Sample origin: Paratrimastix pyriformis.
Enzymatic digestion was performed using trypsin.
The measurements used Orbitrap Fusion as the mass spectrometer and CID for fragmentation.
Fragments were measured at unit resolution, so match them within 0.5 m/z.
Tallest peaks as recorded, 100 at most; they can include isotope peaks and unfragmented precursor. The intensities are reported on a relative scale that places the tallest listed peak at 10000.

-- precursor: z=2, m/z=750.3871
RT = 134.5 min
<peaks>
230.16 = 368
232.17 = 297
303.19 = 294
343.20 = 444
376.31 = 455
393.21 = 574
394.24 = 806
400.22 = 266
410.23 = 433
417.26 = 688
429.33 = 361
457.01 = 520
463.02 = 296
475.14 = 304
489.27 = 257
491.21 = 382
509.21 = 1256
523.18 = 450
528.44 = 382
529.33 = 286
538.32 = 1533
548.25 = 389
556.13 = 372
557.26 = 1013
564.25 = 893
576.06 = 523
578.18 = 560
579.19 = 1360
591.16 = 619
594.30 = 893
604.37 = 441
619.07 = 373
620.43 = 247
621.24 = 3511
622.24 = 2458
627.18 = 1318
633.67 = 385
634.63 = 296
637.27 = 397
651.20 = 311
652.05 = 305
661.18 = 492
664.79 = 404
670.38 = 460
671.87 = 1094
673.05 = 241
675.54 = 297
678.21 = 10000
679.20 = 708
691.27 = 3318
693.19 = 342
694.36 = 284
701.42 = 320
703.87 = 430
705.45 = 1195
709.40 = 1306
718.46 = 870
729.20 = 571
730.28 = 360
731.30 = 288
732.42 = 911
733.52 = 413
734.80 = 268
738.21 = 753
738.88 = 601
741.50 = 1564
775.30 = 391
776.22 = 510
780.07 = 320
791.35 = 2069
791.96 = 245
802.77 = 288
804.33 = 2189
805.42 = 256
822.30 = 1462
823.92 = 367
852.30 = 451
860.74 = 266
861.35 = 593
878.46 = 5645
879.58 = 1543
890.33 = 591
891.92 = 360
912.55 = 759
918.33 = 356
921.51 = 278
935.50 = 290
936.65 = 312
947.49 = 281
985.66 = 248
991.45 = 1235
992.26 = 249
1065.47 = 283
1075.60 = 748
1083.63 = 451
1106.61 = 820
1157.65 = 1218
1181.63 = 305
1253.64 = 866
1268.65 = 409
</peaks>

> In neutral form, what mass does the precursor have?
First m/z − 1.00728, then × 2: 1498.760 Da.

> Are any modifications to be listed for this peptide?
No modification to report.

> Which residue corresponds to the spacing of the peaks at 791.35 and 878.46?
The gap amounts to 87.11; the matching residue is serine (S) at residue mass 87.03.

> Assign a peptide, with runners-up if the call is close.
VFFDISIGGFNAGR, near certain, 99%

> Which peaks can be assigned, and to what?
y2 at 232.17 | y3 at 303.19 | b3 at 394.24 | y4-NH3 at 400.22 | y4 at 417.26 | b4-H2O at 491.21 | b4 at 509.21 | y5 at 564.25 | a5 at 594.30 | y6 at 621.24 | b5 at 622.24 | y12 2+ at 627.18 | y7 at 678.21 | y7 isotope at 679.20 | b6-H2O at 691.27 | b6 at 709.40 | precursor-H2O 2+ at 741.50 | y8 at 791.35 | b7-H2O at 804.33 | b7-H2O isotope at 805.42 | b7 at 822.30 | y9 at 878.46 | y9 isotope at 879.58 | b9-H2O at 918.33 | y10 at 991.45 | y10 isotope at 992.26 | b10-H2O at 1065.47 | b10 at 1083.63 | y11 at 1106.61 | y12 at 1253.64 | b12 at 1268.65

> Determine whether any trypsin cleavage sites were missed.
Zero.